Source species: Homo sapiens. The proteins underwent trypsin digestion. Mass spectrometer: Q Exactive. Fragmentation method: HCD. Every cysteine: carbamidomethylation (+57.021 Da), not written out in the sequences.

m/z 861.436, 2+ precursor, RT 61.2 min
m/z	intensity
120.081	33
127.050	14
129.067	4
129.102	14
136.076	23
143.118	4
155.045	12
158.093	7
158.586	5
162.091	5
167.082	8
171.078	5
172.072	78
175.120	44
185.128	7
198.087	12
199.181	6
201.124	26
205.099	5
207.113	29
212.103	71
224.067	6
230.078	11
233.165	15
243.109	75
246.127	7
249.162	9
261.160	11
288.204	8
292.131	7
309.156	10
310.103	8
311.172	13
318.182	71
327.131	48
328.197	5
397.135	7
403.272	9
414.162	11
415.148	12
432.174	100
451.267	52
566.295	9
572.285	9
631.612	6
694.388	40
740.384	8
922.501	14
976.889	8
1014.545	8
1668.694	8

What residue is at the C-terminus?
Arginine [R].

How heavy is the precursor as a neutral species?
1720.857 Da, calculated as (m/z − 1.00728) × 2.

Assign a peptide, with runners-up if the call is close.
GNALGNCILDKDYLR - firm

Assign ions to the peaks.
175.120 -> y1; 288.204 -> y2; 451.267 -> y3; 566.295 -> y4; 694.388 -> y5; 922.501 -> y7; 740.384 -> y12^2; 172.072 -> b2; 243.109 -> b3; 158.093 -> y1-NH3; 155.045 -> b2-NH3; 136.076 -> Imm-Y

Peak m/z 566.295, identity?
The ion y4 gives the peak at m/z 566.295; it corresponds to the last 4 residues (DYLR), charge 1+.

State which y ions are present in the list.
y1, y2, y3, y4, y5, y7 and y12.

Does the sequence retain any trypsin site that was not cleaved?
Yes, 1: after K11.